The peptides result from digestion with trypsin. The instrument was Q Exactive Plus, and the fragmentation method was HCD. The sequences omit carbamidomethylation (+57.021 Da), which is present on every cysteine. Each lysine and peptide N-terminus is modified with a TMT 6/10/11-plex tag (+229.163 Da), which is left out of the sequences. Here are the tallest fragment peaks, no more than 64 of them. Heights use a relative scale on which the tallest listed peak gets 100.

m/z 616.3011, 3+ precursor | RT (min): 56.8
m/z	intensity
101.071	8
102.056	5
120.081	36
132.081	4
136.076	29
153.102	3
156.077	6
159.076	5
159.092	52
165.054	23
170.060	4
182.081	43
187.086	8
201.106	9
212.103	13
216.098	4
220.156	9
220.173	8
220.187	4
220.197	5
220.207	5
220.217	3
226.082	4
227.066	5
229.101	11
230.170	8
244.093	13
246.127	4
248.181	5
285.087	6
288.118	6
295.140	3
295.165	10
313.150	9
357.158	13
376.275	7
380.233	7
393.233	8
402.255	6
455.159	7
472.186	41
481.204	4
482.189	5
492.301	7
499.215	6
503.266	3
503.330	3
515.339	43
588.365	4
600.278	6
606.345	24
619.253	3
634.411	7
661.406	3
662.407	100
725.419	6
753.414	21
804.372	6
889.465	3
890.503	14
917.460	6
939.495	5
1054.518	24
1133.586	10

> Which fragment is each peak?
102.056 [immonium E] | 120.081 [immonium F] | 136.076 [immonium Y] | 159.092 [immonium W] | 182.081 [y1] | 230.170 [cleaved tag] | 288.118 [int. TGE] | 295.140 [int. PNT-H2O] | 295.165 [y2] | 313.150 [int. PNT] | 393.233 [b1] | 492.301 [b2] | 499.215 [int. PNTGE] | 606.345 [b3] | 725.419 [a4] | 753.414 [b4] | 939.495 [b5] | 1054.518 [b6]

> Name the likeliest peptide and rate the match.
YVNFWDPNTGELY (99%)

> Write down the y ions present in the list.
y1 and y2.